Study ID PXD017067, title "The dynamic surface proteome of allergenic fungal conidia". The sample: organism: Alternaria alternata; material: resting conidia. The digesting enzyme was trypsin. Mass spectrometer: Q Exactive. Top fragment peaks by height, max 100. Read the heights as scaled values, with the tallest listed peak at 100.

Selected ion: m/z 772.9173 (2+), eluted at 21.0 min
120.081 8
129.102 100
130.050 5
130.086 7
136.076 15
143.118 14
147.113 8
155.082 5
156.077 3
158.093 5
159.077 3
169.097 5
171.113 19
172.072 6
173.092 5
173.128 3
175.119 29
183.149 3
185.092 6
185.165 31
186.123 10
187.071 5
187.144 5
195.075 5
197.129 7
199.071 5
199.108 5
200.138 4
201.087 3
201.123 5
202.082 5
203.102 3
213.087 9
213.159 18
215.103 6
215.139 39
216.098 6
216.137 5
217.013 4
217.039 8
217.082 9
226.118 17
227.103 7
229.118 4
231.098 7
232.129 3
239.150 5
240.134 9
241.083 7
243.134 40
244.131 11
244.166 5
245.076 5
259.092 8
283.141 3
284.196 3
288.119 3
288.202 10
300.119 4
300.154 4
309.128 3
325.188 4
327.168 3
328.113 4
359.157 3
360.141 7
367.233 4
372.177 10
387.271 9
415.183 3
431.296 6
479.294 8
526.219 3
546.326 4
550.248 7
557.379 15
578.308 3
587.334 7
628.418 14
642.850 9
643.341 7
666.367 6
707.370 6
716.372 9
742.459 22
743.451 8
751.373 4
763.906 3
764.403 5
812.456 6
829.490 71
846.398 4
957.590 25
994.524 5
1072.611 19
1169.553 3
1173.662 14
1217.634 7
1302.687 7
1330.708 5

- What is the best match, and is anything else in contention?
  LEETDKSNAGIVLR [99%]

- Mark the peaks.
  175.119 is y1 | 288.202 is y2 | 387.271 is y3 | 557.379 is y5 | 628.418 is y6 | 742.459 is y7 | 829.490 is y8 | 957.590 is y9 | 479.294 is y9²⁺ | 1072.611 is y10 | 1173.662 is y11 | 587.334 is y11²⁺ | 1302.687 is y12 | 716.372 is y13²⁺ | 243.134 is b2 | 372.177 is b3 | 158.093 is y1-NH3 | 812.456 is y8-NH3 | 642.850 is y12-H2O²⁺ | 643.341 is y12-NH3²⁺ | 707.370 is y13-H2O²⁺ | 215.139 is a2 | 763.906 is precursor-H2O²⁺ | 764.403 is precursor-NH3²⁺ | 143.118 is int(GI-CO) | 171.113 is int(GI) | 185.165 is int(IV-CO) | 199.071 is int(TD-H2O) | 202.082 is int(SN) | 203.102 is int(ET-CO) | 213.087 is int(ET-H2O) | 213.159 is int(IV) | 217.082 is int(TD) | 231.098 is int(ET) | 241.083 is int(EE-H2O) | 244.131 is int(DK) | 259.092 is int(EE) | 360.141 is int(EET)

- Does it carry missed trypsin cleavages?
  The sequence shows 1: after K6.

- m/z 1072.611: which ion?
  The peak at m/z 1072.611 is assigned to y10, which represents the last 10 residues (DKSNAGIVLR), charge 1+.

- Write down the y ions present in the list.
  y1, y2, y3, y5, y6, y7, y8, y9, y10, y11, y12 and y13.

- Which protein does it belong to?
  COP9 signalosome complex subunit 3 (AA0117_g8349, A0A4Q4NAL0, Alternaria alternata), residues 400 to 413 (other genes whose proteins hold it: 1).